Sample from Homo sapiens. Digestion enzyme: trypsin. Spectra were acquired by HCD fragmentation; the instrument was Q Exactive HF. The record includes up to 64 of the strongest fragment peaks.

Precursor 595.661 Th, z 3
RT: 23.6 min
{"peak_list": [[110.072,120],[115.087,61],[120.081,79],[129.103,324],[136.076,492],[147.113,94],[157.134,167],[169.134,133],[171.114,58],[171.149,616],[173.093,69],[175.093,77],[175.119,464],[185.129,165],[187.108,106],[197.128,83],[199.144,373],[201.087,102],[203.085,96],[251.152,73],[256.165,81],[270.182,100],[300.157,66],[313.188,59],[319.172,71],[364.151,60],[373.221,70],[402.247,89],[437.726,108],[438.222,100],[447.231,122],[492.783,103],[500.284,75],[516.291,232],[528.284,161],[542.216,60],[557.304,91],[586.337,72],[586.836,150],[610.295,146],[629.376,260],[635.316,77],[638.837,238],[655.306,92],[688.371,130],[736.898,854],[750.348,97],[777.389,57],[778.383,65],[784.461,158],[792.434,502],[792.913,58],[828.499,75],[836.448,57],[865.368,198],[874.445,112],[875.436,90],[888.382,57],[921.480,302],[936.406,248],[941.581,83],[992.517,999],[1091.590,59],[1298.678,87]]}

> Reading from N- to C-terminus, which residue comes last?
Arginine, i.e. R.

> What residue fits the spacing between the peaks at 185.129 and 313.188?
The step is 128.059; glutamine (Q) has residue mass 128.059 and matches it.

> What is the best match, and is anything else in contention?
* LAQPVYETVQRPLDR	99%

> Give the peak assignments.
736.898: y12^2+; 136.076: Imm-Y; 175.119: y1; 638.837: y10^2+; 157.134: a2; 185.129: b2; 688.371: y11^2+; 492.783: y8^2+; 557.304: y9^2+; 500.284: y4; 313.188: b3; 836.448: y14^2+
Likely interfering peptide: VVAEYLNGAVR [z=2] - 199.144: b2; 270.182: b3; 402.247: y4; 516.291: y5; 629.376: y6; 792.434: y7; 921.480: y8; 992.517: y9; 1091.590: y10